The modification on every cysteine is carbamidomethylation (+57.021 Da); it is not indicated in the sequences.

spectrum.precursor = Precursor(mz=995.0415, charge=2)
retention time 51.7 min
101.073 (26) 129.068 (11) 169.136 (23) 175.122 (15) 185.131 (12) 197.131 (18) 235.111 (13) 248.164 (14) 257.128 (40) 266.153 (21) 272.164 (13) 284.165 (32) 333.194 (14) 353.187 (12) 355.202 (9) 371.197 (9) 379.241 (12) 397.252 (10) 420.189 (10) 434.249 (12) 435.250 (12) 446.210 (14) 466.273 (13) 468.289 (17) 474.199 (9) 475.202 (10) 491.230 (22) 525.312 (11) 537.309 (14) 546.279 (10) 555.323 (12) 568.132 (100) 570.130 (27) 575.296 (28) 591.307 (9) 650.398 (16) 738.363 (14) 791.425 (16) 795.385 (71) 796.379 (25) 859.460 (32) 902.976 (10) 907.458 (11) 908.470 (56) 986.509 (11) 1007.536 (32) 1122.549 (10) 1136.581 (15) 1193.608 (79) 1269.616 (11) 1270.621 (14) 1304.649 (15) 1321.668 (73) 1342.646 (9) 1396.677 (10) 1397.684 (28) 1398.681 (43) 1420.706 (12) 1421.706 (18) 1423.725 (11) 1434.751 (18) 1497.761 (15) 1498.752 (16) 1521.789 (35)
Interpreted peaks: 175.122 [y1]; 333.194 [y3]; 575.296 [y5]; 738.363 [y6]; 795.385 [y7]; 908.470 [y8]; 1007.536 [y9]; 1136.581 [y10]; 1193.608 [y11]; 1321.668 [y12]; 1434.751 [y13]; 1521.789 [y14]; 859.460 [y16(2+)]; 902.976 [y17(2+)]; 185.131 [b2]; 272.164 [b3]; 468.289 [b5]; 555.323 [b6]; 1304.649 [y12-NH3]; 537.309 [b6-H2O]; 650.398 [b7-H2O]; 169.136 [int(PV-CO)]; 197.131 [int(PV)]; 266.153 [int(SPV-H2O)]; 284.165 [int(SPV)]; 355.202 [int(ASPV)]; 371.197 [int(SPVS)]; 397.252 [int(PVSI)]; 525.312 [int(PVSIQ)]; 101.073 [imm Q]
Matches:
1) LASPVSIQGEVLGYNQSAR - 0.99
Mods: none
Elemental formula: C86H141N25O29
Intensity explained: 55%
Measured neutral mass: 1988.068 Da

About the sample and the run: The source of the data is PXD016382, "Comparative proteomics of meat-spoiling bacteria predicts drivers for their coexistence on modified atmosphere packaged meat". Recorded for this sample: material: bacterial cells; medium: meat simulation medium; time: exponential growth phase. Protein digestion was performed with trypsin. The spectra come from Q Exactive HF-X, and fragmentation was by HCD.